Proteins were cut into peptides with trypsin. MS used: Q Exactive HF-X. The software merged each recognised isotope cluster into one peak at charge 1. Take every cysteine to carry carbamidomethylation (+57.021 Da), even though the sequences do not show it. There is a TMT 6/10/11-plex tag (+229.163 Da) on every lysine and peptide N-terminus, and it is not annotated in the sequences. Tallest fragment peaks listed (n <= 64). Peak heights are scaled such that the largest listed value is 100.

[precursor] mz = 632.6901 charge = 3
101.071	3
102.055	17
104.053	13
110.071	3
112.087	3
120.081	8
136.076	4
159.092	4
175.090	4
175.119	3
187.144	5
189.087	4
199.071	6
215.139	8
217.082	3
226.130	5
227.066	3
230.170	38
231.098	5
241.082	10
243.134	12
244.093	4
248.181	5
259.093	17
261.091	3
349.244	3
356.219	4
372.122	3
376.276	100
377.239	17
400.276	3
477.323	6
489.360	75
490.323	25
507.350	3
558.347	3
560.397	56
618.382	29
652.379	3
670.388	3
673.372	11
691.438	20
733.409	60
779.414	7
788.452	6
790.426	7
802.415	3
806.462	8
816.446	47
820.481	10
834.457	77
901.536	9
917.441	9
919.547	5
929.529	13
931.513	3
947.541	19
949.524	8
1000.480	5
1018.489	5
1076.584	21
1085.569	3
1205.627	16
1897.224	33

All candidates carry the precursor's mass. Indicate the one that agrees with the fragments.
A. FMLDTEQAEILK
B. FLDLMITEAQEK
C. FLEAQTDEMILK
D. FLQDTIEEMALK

D fits best. Counting the matched b and y ions gives 3 for A, 3 for B, 4 for C and 14 for D.

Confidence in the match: 0.99
Fragment ions:
m/z 101.071: imm(Q)
m/z 102.055: imm(E)
m/z 104.053: imm(M)
m/z 120.081: imm(F)
m/z 187.144: int. TI-CO
m/z 189.087: int. DT-CO
m/z 199.071: int. DT-H2O
m/z 215.139: int. TI
m/z 217.082: int. DT
m/z 230.170: cleaved tag
m/z 231.098: int. EE-CO
m/z 241.082: int. EE-H2O
m/z 243.134: int. IE
m/z 244.093: int. QD
m/z 259.093: int. EE
m/z 261.091: int. EM
m/z 349.244: a1
m/z 376.276: y1
m/z 377.239: b1
m/z 489.360: y2
m/z 490.323: b2
m/z 560.397: y3
m/z 618.382: b3
m/z 691.438: y4
m/z 733.409: b4
m/z 806.462: a5
m/z 816.446: b5-H2O
m/z 820.481: y5
m/z 834.457: b5
m/z 919.547: a6
m/z 929.529: b6-H2O
m/z 931.513: y6-H2O
m/z 947.541: b6
m/z 949.524: y6
m/z 1076.584: b7
m/z 1205.627: b8